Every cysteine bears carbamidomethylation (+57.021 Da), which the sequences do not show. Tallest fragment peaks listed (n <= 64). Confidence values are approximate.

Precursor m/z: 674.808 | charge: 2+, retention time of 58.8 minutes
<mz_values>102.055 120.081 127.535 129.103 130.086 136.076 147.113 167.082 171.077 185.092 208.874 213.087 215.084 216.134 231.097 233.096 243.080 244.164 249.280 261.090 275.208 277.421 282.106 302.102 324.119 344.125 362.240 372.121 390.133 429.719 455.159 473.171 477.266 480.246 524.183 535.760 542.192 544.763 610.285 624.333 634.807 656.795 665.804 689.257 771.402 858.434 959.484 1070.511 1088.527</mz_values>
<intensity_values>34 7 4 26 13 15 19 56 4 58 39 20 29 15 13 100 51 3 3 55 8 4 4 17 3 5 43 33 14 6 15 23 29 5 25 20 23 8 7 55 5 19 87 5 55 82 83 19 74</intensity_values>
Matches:
- EMETSFFDSKK | 99%
Modifications: none
Molecular formula: C59H89N13O21S
Share of listed intensity explained: 75%
Organism: Liquorilactobacillus hordei
Observed mass: 1347.601 Da
Residues the ladder does not order: none
Peak annotations:
233.096  a(2)
665.804  precursor-H2O^2
959.484  y(8)
858.434  y(7)
1088.527  y(9)
624.333  y(5)
261.090  b(2)
771.402  y(6)
243.080  b(2)-H2O
362.240  y(3)
102.055  a(1)
372.121  b(3)-H2O
477.266  y(4)
129.103  y(1)-H2O
473.171  b(4)-H2O
213.087  int. ET-H2O
535.760  y(9)-H2O^2
147.113  y(1)
1070.511  y(9)-H2O
216.134  int. SK
390.133  b(3)
231.097  int. ET
130.086  y(1)-NH3
275.208  y(2)
544.763  y(9)^2
120.081  immonium F
610.285  y(10)^2
429.719  y(7)^2
480.246  y(8)^2

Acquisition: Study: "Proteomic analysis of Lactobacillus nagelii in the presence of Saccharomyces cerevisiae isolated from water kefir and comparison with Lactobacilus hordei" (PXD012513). Conditions of this sample: organism: Liquorilactobacillus hordei; strain: TMW 1.1822; material: whole culture cells; treatment: none (single culture); time: 10 hour; medium: water kefir medium. Proteins were cut into peptides with trypsin. Instrument = Q Exactive HF; fragmentation = HCD.